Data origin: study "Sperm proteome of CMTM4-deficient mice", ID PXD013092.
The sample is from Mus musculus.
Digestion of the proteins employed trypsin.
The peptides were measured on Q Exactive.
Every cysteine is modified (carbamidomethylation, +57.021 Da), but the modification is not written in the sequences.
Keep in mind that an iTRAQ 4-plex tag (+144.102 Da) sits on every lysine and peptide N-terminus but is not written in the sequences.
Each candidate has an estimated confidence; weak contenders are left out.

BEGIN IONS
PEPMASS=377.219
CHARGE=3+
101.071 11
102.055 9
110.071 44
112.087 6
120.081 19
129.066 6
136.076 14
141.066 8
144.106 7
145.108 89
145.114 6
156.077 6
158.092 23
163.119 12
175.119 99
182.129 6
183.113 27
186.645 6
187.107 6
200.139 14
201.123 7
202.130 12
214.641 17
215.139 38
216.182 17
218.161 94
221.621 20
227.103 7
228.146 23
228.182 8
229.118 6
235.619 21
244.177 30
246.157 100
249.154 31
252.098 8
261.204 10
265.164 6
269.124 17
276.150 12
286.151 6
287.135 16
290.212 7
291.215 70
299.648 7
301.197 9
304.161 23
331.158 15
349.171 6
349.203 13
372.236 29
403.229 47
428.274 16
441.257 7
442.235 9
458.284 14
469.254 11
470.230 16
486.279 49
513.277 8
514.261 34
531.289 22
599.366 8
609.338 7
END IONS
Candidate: VQNLQVER (high, 99%)
Mods: only the fixed ones; Molecular formula: C45[13C]3H84N15[15N]O15; Share of listed intensity explained: 41%; Cleavages seen: 7 of 7; Protein: Calmin (Clmn, Q8C5W0); Location: 23-30; Organism: Mus musculus; Order not shown by the fragments: none
Peak assignments:
* 175.119 = y1
* 304.161 = y2
* 403.229 = y3
* 531.289 = y4
* 244.177 = b1
* 372.236 = b2
* 486.279 = b3
* 599.366 = b4
* 158.092 = y1-NH3
* 286.151 = y2-H2O
* 287.135 = y2-NH3
* 513.277 = y4-H2O
* 514.261 = y4-NH3
* 469.254 = b3-NH3
* 216.182 = a1
* 458.284 = a3
* 101.071 = immonium Q
* 102.055 = immonium E
* 112.087 = immonium R-NH3
* 145.108 = tag ion